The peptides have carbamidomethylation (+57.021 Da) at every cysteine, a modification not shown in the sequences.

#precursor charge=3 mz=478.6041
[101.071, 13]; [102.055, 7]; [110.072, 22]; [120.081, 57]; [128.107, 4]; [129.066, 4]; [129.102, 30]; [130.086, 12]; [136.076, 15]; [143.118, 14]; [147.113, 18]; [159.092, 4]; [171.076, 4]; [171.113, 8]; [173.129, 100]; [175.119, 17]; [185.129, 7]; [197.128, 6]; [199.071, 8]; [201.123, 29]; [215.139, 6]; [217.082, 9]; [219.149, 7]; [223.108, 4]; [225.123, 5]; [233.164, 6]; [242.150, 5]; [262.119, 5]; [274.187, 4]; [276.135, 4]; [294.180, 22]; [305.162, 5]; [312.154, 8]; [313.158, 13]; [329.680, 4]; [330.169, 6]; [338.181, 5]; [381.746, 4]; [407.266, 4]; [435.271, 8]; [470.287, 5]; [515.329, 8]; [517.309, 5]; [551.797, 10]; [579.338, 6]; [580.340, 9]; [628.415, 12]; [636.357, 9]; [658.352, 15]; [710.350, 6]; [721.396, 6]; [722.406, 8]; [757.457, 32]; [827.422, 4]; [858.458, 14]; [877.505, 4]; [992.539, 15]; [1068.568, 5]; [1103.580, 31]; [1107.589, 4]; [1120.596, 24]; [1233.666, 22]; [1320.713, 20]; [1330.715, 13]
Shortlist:
1. ISIQDDNKLIFK: secure
Modifications: none | Elemental formula: C65H108N16O20 | Calculated monoisotopic mass: 1432.7926 Da | Bonds covered: 9 of 11 | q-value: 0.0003 | From protein: Neurexin-4 (NEMVEDRAFT_v1g240263, A7RRW5) | Position in protein: 936-947 | Order not shown by the fragments: N7-L9
Ions assigned: 101.071 = immonium Q, 120.081 = immonium F, 129.102 = y1-H2O, 130.086 = y1-NH3, 147.113 = y1, 173.129 = a2, 201.123 = b2, 242.150 = internal IQ, 294.180 = y2, 381.746 = y6++, 407.266 = y3, 551.797 = y9-H2O++, 877.505 = y7, 992.539 = y8, 1103.580 = y9-NH3, 1120.596 = y9, 1320.713 = y11

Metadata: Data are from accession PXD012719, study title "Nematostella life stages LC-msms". Sample organism: Nematostella vectensis. Cleaved with trypsin. Spectrometer: Q Exactive. Note that fragments of known charge are reported as if singly charged.